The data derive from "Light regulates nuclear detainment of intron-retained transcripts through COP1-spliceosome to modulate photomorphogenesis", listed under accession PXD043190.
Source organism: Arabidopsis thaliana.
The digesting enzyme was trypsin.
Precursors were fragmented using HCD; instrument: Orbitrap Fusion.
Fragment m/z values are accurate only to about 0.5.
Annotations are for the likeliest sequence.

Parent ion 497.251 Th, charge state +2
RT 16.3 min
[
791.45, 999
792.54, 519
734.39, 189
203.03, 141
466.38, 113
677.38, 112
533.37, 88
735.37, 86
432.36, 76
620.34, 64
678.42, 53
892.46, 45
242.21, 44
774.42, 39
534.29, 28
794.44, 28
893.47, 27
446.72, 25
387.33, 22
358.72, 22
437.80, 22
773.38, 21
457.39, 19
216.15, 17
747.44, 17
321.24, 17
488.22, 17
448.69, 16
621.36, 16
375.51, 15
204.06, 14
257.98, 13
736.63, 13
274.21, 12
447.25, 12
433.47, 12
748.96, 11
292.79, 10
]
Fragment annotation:
b2+	203.03
b3-H2O+	242.21
y2+	274.21
y8-H2O++	358.72
y9-H2O++	387.33
y4+	432.36
y4+ isotope	433.47
y10-H2O++	437.80
y10++	446.72
y5+	533.37
y6+	620.34
y6+ isotope	621.36
y7+	677.38
y7+ isotope	678.42
y8+	734.39
y8+ isotope	735.37
y9-H2O+	773.38
y9-NH3+	774.42
y9+	791.45
y9+ isotope	792.54
y10+	892.46
y10+ isotope	893.47
Call: TTGGGSTGTVR
Est. probability: 0.99
PTMs: none
Molecular formula: C38H68N14O17
Calculated monoisotopic mass: 992.4887 Da
Bonds covered: 8 of 10
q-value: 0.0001